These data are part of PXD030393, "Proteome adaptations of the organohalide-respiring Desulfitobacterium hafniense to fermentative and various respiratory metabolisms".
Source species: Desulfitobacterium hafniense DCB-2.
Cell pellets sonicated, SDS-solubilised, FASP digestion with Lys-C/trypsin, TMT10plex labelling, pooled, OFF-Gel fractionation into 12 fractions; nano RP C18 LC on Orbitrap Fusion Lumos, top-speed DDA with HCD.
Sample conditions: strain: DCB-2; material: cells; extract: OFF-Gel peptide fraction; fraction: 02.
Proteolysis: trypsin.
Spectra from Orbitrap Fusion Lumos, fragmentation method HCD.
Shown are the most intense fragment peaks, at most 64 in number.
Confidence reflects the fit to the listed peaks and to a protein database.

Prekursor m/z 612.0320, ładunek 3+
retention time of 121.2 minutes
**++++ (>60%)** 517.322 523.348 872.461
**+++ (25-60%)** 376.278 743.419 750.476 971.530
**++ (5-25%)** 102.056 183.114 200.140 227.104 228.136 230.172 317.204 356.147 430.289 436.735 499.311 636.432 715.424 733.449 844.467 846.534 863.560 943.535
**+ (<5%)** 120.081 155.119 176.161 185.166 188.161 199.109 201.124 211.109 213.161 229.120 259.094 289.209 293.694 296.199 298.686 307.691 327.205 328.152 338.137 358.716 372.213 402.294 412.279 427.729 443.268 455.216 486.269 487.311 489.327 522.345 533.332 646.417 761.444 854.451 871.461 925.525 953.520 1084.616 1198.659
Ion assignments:
imm E 102.056
imm F 120.081
int(LS-H2O) 183.114
int(VL-CO) 185.166
int(PE-CO) 199.109
int(LN-CO) 200.140
int(LS) 201.124
int(EV-H2O) 211.109
int(VL) 213.161
int(PE) 227.104
int(LN) 228.136
int(EV) 229.120
whole tag 230.172
int(EE) 259.094
a1 289.209
b1 317.204
int(VLN) 327.205
int(PEE-H2O) 338.137
int(PEE) 356.147
y1 376.278
a2 402.294
b2-H2O 412.279
b2 430.289
int(PEEV) 455.216
a3 489.327
b3-H2O 499.311
b3 517.322
y2 523.348
y3 636.432
a5 715.424
y4-NH3 733.449
b5 743.419
y4 750.476
a6 844.467
y5-NH3 846.534
b6-H2O 854.451
y5 863.560
b6 872.461
a7 943.535
b7-H2O 953.520
b7 971.530
b8 1084.616
b9 1198.659
Assignment: [+229.1629]-SLSPEEVLNIFK[+229.1629]
Confidence: near certain
Modifications: a TMT 6/10/11-plex tag on the N-terminus and a TMT 6/10/11-plex tag on K12
Precursor error: +4.8 ppm
Intensity explained: 93%
Bond coverage: 10 of 11
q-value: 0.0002
Measured neutral mass: 1833.074 Da
Residues whose order the peaks leave open: P4-E5